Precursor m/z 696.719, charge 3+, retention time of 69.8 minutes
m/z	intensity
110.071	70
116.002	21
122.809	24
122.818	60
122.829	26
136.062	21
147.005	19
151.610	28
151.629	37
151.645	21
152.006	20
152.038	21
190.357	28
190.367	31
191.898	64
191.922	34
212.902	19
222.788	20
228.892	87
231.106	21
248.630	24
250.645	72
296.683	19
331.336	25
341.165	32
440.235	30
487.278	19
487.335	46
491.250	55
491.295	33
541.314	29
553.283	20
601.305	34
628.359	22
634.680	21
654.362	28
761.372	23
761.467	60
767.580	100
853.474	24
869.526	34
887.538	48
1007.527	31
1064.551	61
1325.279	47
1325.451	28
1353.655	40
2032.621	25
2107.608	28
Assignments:
ion	m/z
immonium H	110.071
y4	440.235
b9(2+)	541.314
y11(2+)	601.305
b11(2+)	654.362
b7-H2O	869.526
b7	887.538
y9	1007.527
y10	1064.551
Sequence: (tmt)-TVVVGTTHGPEILDAHRG 0.90
Modifications: a TMT 6/10/11-plex tag on the N-terminus
Formula: C88[13C]4H151N26[15N]O28
Calculated mass: 2087.1326 Da
Bonds covered: 5 of 17
Organism: Lacticaseibacillus rhamnosus
Measured neutral mass: 2087.135 Da

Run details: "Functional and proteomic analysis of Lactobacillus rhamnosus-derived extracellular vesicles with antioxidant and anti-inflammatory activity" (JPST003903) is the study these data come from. Species sampled: Lacticaseibacillus rhamnosus. Experimental condition: strain: BS-Pro-8 (KCTC 15876BP); material: bacterial vesicles (extracellular vesicles and cell-derived vesicles, pooled); method: TMT 6-plex, nano-LC C18, Orbitrap Exploris 480; tmt channels: extracellular vesicles and cell-derived vesicles. Peptides were generated by digestion with trypsin. The fragments were produced by HCD.